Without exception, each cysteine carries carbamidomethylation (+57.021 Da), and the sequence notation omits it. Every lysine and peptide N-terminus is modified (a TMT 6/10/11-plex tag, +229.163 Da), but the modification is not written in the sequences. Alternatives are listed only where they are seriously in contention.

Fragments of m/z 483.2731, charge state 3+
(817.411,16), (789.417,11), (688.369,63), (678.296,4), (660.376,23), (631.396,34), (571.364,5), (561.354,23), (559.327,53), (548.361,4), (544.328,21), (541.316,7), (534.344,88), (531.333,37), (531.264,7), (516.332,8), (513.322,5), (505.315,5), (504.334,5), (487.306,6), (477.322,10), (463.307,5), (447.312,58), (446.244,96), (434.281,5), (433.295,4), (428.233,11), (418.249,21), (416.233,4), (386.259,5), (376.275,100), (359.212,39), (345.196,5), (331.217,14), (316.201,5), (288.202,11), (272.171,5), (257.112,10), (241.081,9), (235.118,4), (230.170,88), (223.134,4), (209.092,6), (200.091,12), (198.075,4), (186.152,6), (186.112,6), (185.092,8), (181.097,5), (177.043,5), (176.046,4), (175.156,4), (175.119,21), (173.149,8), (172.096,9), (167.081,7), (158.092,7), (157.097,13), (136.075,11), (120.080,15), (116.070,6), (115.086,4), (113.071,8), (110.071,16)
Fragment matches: 157.097 -> internal-PS-CO; 167.081 -> internal-PS-H2O; 185.092 -> internal-PS; 230.170 -> tag ion; 316.201 -> y4^2; 331.217 -> a1; 359.212 -> b1; 376.275 -> y1; 418.249 -> a2; 428.233 -> b2-H2O; 446.244 -> b2; 447.312 -> y2; 516.332 -> y3-H2O; 531.333 -> a3; 534.344 -> y3; 541.316 -> b3-H2O; 559.327 -> b3; 631.396 -> y4; 660.376 -> a4; 688.369 -> b4; 789.417 -> a5; 817.411 -> b5
Top candidate: ESIEEPSAK (confidence 99%)
Mods: only the fixed ones
Molecular formula: C57[13C]8H108N12[15N]2O22
Error: +0.2 ppm
Intensity explained: 71%
Bonds covered: 8 of 8
Neutral mass: 1446.797 Da
Order not shown by the fragments: none

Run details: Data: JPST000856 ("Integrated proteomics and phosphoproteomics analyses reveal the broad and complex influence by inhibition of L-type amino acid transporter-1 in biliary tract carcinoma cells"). Sample organism: Homo sapiens. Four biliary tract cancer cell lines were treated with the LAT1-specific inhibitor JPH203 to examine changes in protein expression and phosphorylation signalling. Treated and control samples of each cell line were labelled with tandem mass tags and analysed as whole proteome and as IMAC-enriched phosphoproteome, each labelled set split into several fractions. Recorded for this sample: strain: KKU-055; material: biliary tract cancer cells; extract: whole proteome. Proteins were subjected to digestion with trypsin. Recorded on Q Exactive.